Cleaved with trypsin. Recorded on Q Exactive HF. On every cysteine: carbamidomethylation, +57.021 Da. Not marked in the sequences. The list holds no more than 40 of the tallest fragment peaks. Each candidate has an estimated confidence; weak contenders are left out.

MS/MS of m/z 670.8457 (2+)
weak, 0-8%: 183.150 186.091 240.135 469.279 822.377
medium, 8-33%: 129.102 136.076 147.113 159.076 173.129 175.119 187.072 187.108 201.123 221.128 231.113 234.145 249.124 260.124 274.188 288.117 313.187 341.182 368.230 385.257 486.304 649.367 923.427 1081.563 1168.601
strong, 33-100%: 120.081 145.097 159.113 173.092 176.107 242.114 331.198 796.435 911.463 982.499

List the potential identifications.
TASVADFYTPIR (99%)

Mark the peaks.
175.12: y1 +R
385.26: y3 +PI
486.30: y4 +T
649.37: y5 +Y
796.44: y6 +F
911.46: y7 +D
982.50: y8 +A
1081.56: y9 +V
1168.60: y10 +S
173.09: b2 +TA
260.12: b3 +S
368.23: y3-NH3
469.28: y4-NH3
242.11: b3-H2O
341.18: b4-H2O
145.10: a2
159.08: AS internal
159.11: SV-CO internal
187.07: AD internal
187.11: SV internal
120.08: immonium F
136.08: immonium Y

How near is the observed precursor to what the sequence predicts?
By calculation the m/z is 670.8459, which means an error of -0.3 ppm.

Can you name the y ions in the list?
y1, y3, y4, y5, y6, y7, y8, y9 and y10.

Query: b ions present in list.
b2 and b3.

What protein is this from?
Formate dehydrogenase-O, major subunit (fdoG, B4F0S4, Proteus mirabilis), residues 264 to 275.